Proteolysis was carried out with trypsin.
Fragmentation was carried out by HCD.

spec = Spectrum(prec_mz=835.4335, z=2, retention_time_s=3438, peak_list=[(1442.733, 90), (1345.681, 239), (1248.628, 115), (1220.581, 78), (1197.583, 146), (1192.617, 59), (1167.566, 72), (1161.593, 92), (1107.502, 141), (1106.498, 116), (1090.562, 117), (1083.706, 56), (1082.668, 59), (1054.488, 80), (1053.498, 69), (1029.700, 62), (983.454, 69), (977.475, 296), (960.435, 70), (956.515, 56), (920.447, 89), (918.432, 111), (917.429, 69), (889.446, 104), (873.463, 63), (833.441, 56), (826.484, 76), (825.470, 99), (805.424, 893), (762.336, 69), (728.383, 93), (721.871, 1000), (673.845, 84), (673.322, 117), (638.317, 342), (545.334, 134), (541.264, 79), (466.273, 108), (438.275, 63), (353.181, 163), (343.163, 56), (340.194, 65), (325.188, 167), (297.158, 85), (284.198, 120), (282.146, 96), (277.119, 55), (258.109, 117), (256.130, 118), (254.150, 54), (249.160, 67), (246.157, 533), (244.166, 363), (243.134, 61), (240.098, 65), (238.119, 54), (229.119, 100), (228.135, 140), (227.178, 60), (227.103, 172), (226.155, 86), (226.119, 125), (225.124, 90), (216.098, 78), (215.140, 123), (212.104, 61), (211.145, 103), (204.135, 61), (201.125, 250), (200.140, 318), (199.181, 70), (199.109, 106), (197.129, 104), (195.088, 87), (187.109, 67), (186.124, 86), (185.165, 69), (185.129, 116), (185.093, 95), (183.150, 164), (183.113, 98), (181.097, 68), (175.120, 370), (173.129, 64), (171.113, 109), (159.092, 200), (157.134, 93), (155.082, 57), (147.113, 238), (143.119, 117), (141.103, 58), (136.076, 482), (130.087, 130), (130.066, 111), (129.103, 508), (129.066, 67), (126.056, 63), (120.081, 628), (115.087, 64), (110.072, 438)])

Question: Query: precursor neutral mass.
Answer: A neutral mass of 1668.852 Da follows from (m/z − 1.00728) × 2.

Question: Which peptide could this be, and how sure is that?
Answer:
1. NLPPSAIGDPSIFDAR (prob. 99%)

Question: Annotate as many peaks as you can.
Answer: 120.081 imm. F, 175.120 y1, 200.140 a2, 228.135 b2, 238.119 internal PSA-H2O, 246.157 y2, 256.130 internal PSA, 282.146 internal PPS, 325.188 b3, 353.181 internal PPSA, 541.264 internal PSAIGD, 721.871 y14++, 805.424 y7, 920.447 y8, 977.475 y9, 1090.562 y10, 1161.593 y11, 1248.628 y12, 1345.681 y13, 1442.733 y14

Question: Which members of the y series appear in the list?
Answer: y1, y2, y7, y8, y9, y10, y11, y12, y13 and y14.